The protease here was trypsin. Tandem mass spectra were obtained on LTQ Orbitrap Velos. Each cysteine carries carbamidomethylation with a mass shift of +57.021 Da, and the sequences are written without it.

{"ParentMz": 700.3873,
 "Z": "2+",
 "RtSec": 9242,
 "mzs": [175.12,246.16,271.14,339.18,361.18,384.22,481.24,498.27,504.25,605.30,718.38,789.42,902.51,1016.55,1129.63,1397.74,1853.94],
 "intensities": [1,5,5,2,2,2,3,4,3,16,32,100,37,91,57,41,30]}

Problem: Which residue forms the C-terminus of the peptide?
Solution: Arginine, symbol R.

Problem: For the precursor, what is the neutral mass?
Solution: Using (m/z − 1.00728) × 2, the mass is 1398.760 Da.

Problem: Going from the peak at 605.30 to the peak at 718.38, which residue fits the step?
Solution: Observed difference: 113.08. Matching residue: leucine or isoleucine (L/I). Residue mass: 113.08.

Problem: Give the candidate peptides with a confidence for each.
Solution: AAQLNIALTNGSAR
Confidence: confident

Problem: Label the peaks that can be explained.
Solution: {"175.12": "y(1)+", "246.16": "y(2)+", "504.25": "y(5)+", "605.30": "y(6)+", "718.38": "y(7)+", "789.42": "y(8)+", "902.51": "y(9)+", "1016.55": "y(10)+", "1129.63": "y(11)+", "271.14": "b(3)+", "384.22": "b(4)+", "498.27": "b(5)+", "481.24": "b(5)-NH3+"}

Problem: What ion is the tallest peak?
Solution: Identity of m/z 789.42: y(8)+ - the last 8 residues (ALTNGSAR), charge 1+.